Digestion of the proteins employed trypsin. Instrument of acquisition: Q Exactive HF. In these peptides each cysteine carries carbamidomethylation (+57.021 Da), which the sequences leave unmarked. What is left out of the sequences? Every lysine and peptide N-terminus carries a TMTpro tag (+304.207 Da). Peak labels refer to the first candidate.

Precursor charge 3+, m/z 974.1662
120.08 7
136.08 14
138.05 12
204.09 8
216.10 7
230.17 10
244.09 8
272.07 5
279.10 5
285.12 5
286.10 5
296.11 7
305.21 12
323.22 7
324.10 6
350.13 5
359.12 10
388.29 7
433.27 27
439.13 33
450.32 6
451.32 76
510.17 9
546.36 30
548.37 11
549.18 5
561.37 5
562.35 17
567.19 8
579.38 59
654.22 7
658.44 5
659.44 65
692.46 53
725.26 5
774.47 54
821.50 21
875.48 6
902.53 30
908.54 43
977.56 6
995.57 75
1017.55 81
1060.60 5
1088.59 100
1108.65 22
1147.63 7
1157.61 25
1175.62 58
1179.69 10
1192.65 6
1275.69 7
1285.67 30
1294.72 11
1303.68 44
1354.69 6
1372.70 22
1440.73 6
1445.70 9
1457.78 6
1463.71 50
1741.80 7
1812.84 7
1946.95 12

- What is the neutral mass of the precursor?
  2919.477 Da; that is (m/z − 1.00728) times 3.

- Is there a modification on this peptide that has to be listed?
  No.

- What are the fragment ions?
  451.32 (y1), 579.38 (y2), 692.46 (y3), 821.50 (y4), 908.54 (y5), 995.57 (y6), 1108.65 (y7), 1179.69 (y8), 1294.72 (y9), 1457.78 (y10), 433.27 (b1), 546.36 (b2), 659.44 (b3), 774.47 (b4), 902.53 (b5), 1017.55 (b6), 1088.59 (b7), 1175.62 (b8), 1303.68 (b9), 1463.71 (b10), 1741.80 (b12), 1812.84 (b13), 561.37 (y2-18), 562.35 (y2-17), 977.56 (y6-18), 1157.61 (b8-18), 1285.67 (b9-18), 1445.70 (b10-18), 1060.60 (a7), 1147.63 (a8), 1275.69 (a9), 216.10 (internal-SQ), 244.09 (internal-DQ), 279.10 (internal-YD), 296.11 (internal-CY-28), 324.10 (internal-CY), 350.13 (internal-YDA), 359.12 (internal-DQD), 439.13 (internal-CYD), 510.17 (internal-CYDA), 567.19 (internal-QCYD), 136.08 (imm. Y), 305.21 (whole tag)

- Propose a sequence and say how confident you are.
  - QLLDQDASQCYDALSSELQK [firm]

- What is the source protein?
  Dihydroxyacetone phosphate acyltransferase (Gnpat, Q9ES71), residues 608 to 627.

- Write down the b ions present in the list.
  b1, b2, b3, b4, b5, b6, b7, b8, b9, b10, b12 and b13.

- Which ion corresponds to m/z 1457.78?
  The identity of the m/z 1457.78 peak is y10: the last 10 residues (YDALSSELQK), charge 1+.

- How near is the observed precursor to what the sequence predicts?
  Calculated m/z: 974.1666; error: -0.5 ppm.